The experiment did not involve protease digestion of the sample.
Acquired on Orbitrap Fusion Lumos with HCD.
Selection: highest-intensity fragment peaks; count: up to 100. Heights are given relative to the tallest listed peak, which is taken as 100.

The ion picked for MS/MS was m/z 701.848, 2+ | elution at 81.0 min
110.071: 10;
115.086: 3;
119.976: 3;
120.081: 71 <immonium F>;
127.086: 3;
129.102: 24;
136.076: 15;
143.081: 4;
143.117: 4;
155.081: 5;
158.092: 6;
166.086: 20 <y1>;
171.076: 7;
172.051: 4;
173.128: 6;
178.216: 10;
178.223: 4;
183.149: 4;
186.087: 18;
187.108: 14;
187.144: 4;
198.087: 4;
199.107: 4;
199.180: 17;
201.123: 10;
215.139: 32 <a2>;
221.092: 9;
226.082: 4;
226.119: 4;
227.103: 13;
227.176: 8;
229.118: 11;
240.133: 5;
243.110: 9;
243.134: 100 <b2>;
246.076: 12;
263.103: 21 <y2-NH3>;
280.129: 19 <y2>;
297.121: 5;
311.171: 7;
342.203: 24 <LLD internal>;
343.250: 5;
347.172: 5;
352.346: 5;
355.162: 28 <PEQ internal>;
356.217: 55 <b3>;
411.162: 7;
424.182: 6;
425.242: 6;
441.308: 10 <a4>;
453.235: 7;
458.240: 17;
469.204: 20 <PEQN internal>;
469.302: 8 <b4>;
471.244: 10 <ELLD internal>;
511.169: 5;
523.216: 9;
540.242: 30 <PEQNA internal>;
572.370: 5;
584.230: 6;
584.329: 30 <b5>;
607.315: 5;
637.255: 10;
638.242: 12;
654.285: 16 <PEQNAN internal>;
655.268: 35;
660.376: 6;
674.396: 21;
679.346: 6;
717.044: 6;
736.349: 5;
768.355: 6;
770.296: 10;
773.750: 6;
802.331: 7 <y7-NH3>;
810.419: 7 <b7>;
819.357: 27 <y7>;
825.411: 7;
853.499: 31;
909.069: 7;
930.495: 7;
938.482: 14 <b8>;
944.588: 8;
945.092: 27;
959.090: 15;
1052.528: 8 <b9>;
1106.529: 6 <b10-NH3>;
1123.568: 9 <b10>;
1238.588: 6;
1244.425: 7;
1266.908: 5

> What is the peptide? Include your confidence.
1. LELLDPEQNANF	almost certain, 99%

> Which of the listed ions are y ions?
y1, y2 and y7.

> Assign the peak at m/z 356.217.
m/z 356.217 is labelled b3, which refers to the first 3 residues (LEL), charge 1+.